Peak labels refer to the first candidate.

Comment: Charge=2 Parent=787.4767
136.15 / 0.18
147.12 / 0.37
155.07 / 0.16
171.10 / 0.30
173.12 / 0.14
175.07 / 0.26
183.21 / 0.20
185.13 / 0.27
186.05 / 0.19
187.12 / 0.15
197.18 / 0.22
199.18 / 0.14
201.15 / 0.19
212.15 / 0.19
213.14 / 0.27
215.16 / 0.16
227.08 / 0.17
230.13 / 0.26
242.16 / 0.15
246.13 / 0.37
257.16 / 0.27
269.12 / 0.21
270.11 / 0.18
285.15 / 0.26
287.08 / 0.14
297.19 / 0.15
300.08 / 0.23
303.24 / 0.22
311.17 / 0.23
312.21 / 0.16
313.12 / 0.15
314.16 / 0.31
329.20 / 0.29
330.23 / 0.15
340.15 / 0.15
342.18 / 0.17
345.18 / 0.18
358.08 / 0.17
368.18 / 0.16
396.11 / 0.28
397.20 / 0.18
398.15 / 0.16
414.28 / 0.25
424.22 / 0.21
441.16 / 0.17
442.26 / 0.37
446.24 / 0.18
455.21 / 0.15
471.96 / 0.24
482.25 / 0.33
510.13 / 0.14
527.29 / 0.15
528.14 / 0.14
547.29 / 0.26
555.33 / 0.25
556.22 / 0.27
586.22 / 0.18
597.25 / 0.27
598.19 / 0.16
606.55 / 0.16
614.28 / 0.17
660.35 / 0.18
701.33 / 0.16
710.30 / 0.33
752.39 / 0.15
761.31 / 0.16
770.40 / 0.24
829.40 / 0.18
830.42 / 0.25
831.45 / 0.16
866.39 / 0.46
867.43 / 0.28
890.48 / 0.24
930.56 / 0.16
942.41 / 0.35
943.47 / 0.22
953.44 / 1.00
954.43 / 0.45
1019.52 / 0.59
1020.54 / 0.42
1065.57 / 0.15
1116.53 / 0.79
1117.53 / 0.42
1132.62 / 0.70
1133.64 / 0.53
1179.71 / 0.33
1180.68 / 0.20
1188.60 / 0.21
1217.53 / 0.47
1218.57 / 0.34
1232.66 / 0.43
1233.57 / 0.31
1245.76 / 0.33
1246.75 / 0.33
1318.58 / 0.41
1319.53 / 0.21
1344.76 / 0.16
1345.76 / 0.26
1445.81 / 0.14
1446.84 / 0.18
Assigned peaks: 147.12 = y1+; 212.15 = b2-H2O+; 213.14 = b2-NH3+; 230.13 = b2+; 246.13 = y2+; 311.17 = b3-H2O+; 329.20 = b3+; 345.18 = y3+; 414.28 = a4+; 424.22 = b4-H2O+; 442.26 = b4+; 446.24 = y4+; 527.29 = a5+; 547.29 = y5+; 555.33 = b5+; 660.35 = y6+; 761.31 = y7+; 890.48 = y8+; 1019.52 = y9+; 1020.54 = y9+ M+1; 1132.62 = y10+; 1133.64 = y10+ M+1; 1245.76 = y11+; 1246.75 = y11+ M+1; 1344.76 = y12+; 1445.81 = y13+
Call: KTVIIEETITTVVK 0.99
PTMs: none
Chemical formula: C71H128N16O23
Precursor mass error: +3.2 ppm
Bond coverage: 13 of 13
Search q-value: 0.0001
Taxon: Homo sapiens
Neutral mass: 1572.939 Da

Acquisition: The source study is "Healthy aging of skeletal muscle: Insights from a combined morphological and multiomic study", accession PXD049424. The sample material stems from Homo sapiens. The sample: material: skeletal muscle biopsy; clinical group: healthy (no neuromuscular disorder); extract: whole tissue protein lysate, tryptic digest. Digestion: trypsin. Instrument: Orbitrap Fusion Lumos (fragmentation by HCD). MS2 resolution: low (0.5 m/z tolerance).